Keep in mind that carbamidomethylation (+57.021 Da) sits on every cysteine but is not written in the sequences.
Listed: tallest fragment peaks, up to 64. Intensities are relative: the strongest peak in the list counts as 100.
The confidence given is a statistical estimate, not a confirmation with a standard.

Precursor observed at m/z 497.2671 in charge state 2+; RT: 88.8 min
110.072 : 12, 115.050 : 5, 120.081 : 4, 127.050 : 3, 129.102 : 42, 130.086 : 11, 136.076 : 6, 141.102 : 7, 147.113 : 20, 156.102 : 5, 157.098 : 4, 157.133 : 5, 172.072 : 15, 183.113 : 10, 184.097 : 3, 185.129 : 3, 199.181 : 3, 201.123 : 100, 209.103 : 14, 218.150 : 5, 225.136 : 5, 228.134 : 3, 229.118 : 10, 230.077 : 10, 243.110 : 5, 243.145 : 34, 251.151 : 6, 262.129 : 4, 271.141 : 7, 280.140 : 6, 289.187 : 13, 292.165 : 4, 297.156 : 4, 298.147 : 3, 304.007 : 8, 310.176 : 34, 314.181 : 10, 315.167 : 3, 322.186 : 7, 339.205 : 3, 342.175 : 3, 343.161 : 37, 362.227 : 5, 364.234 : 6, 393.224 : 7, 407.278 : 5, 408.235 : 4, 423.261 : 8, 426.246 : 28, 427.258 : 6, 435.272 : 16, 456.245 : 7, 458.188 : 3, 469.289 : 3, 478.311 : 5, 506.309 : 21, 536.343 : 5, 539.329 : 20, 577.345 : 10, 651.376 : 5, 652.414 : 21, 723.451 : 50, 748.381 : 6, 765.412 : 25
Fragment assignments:
  201.123 a2
  129.102 y1-H2O
  343.161 b3
  310.176 y2
  765.412 y6
  147.113 y1
  130.086 y1-NH3
  229.118 b2
  423.261 y3
  456.245 internal-LNDL
  136.076 Y immonium
  748.381 y6-NH3
  536.343 y4
  651.376 y5
  292.165 y2-H2O
  315.167 a3
  458.188 b4
Peptide matches: {"DLNDLIYK": 0.99}
Modified residues: none | Calculated mass: 992.5179 Da | Explained intensity: 43% | Protein match: Protein translocase subunit SecA (secA, A0AAI8MM41) | Residues: 406-413 | Taxon: Helicobacter cinaedi | Measured neutral mass: 992.520 Da | Stretches of unproven order: D1-L2

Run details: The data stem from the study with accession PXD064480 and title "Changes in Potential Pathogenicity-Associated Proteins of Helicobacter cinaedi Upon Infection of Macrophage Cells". Material from Helicobacter cinaedi CCUG 18818 = ATCC BAA-847 was analysed. Sample conditions: strain: ATCC BAA-847. Proteins were proteolysed with trypsin. Analysis was carried out on Q Exactive HF.